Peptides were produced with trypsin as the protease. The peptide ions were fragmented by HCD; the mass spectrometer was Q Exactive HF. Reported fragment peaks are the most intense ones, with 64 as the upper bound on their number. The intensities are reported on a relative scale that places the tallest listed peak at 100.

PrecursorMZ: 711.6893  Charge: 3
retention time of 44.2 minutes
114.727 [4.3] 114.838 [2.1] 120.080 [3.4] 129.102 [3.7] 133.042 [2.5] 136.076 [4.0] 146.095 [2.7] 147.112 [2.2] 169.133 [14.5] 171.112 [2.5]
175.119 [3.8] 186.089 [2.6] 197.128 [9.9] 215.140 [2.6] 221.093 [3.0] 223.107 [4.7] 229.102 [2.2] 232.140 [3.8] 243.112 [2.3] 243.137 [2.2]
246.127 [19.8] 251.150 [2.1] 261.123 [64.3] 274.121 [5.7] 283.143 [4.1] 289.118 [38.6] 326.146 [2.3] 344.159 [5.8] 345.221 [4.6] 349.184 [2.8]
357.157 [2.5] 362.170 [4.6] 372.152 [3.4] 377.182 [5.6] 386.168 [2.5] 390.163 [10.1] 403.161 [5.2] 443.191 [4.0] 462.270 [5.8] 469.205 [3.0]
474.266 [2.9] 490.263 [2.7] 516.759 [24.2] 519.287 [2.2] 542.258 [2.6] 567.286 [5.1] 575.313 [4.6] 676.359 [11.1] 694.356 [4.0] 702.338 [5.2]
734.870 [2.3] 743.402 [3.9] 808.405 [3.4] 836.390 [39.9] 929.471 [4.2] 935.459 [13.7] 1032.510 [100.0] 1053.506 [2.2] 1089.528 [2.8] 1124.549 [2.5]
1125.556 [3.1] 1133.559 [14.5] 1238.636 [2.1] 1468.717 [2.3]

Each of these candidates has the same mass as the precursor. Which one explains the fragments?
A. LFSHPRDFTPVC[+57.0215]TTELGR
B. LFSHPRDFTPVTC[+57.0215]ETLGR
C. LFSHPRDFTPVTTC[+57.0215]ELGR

(A)
How many b and y ions match? 12 for A, 10 for B and 10 for C.

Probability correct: 99%
Marked peaks:
120.080: imm(F)
133.042: imm(C(cam))
169.133: internal-PV-CO
171.112: internal-LG
175.119: y(1)+
197.128: internal-PV
232.140: y(2)+
345.221: y(3)+
357.157: internal-PVC[+57.0215]
474.266: y(4)+
516.759: y(9)++
567.286: y(10)++
575.313: y(5)+
676.359: y(6)+
836.390: y(7)+
935.459: y(8)+
1032.510: y(9)+
1133.559: y(10)+